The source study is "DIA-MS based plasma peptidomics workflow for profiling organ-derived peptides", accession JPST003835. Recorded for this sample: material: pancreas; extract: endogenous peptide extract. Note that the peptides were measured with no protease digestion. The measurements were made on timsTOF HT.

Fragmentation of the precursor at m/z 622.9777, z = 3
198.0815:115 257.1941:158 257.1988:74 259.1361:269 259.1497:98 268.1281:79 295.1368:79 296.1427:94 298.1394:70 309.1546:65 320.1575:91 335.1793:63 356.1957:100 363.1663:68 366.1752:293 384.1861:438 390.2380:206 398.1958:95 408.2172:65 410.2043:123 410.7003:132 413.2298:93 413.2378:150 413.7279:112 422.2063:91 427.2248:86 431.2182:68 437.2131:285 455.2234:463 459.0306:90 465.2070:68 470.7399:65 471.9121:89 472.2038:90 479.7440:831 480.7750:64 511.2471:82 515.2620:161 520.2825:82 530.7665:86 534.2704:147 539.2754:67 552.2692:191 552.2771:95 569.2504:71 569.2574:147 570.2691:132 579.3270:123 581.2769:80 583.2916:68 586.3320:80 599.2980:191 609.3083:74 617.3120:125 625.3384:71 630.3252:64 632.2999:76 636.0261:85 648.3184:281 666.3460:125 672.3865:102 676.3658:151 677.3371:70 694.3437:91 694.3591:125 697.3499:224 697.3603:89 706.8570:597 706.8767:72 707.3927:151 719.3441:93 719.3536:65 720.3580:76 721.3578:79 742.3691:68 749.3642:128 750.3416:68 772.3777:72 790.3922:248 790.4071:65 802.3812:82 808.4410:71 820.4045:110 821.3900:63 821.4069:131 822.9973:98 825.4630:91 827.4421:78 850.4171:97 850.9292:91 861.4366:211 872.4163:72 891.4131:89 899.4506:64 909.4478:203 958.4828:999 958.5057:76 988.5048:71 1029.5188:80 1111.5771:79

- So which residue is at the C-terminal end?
  Aspartate, i.e. D.

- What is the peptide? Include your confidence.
  APGSAAPAAGSAPAAAEEKKD
Confidence: very high

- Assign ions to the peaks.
  257.1988 internal-KK, 295.1368 b4-H2O, 366.1752 b5-H2O, 384.1861 b5, 390.2380 y3, 431.2182 y8++, 437.2131 b6-H2O, 455.2234 b6, 470.7399 y9-H2O++, 479.7440 y9++, 515.2620 y10++, 534.2704 b7-H2O, 552.2771 b7, 569.2574 internal-PAAAEE, 599.2980 y20+++, 648.3184 y5, 706.8570 y15++, 719.3536 y6, 742.3691 y16++, 772.3777 y7-H2O, 790.3922 y7, 821.4069 y18++, 861.4366 y8, 909.4478 b12, 958.4828 y9, 1029.5188 y10